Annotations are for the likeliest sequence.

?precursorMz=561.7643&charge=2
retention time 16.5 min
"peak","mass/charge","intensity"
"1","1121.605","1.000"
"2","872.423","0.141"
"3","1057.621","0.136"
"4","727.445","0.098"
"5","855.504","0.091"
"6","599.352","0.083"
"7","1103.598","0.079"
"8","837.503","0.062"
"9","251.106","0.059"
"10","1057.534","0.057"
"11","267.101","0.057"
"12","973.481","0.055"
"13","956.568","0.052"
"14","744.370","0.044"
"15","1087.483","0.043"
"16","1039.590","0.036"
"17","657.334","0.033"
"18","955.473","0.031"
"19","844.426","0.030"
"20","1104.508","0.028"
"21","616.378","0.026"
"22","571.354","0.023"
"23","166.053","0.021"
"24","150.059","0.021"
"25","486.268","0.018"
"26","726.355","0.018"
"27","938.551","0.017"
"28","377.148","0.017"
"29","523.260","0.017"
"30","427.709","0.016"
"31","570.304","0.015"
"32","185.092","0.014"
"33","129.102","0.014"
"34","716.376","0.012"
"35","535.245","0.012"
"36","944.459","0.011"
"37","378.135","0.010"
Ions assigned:
  150.06 y1
  251.11 y2
  185.09 b2
  570.30 b6
  657.33 b7
  744.37 b8
  872.42 b9
  973.48 b10
  726.36 b8-H2O
  427.71 b9-H2O 2+
  955.47 b10-H2O
  844.43 a9
Proposed sequence: SPRAGTSSQTM
Assignment confidence: 0.99
PTMs: none
Precursor error: +0.5 ppm
Protein match: Mediator of RNA polymerase II transcription subunit 14 (MED14, O60244)
Location: 1144-1154
Species: Homo sapiens
Probably co-isolated: RETVIKQTM[+15.9949] (2+, m/z 561.30): y1 166.05, y2 267.10, b4 486.27, b5 599.35, b6 727.45, b7 855.50

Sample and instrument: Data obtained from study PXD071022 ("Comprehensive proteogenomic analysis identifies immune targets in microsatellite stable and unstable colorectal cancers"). The biological material was derived from Homo sapiens. Experimental condition: material: primary tumor tissue (colon); clinical group: colorectal adenocarcinoma; extract: HLA class I peptides (W6/32 immunoprecipitation). Sample preparation did not include digestion with a protease. The mass spectrometer used for acquisition was Orbitrap Ascend.